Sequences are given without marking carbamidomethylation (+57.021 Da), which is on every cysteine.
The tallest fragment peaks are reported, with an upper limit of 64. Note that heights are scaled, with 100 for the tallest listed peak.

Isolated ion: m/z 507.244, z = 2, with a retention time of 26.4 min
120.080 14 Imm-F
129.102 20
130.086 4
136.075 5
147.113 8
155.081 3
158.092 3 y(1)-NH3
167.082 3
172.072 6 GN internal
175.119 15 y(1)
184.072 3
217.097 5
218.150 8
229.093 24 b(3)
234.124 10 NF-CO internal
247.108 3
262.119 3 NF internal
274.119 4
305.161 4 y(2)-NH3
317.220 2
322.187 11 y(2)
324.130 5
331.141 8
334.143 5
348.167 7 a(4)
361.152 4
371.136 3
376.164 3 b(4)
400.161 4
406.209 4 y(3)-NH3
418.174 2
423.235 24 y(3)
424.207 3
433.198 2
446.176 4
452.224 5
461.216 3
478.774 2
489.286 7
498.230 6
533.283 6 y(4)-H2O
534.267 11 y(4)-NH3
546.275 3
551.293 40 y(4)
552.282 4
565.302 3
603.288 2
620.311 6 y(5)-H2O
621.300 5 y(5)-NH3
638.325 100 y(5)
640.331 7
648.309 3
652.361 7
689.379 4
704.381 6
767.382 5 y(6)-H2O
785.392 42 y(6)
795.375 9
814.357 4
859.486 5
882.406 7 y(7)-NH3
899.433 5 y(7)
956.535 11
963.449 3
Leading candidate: GGNFSQTFR
Est. probability: 99%
PTMs: none
Matched intensity: 64%
Bonds covered: 7 of 8
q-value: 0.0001
Protein's organism: Mus musculus
Measured neutral mass: 1012.473 Da
Order taken from the database: none

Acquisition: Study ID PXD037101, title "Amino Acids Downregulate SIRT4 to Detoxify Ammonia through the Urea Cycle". Origin (species): Mus musculus. The sample: material: liver; extract: carbamyl-lysine peptide immunoenrichment. Protein cleavage by trypsin. Fragment spectra were generated by HCD and measured on Orbitrap Fusion Lumos.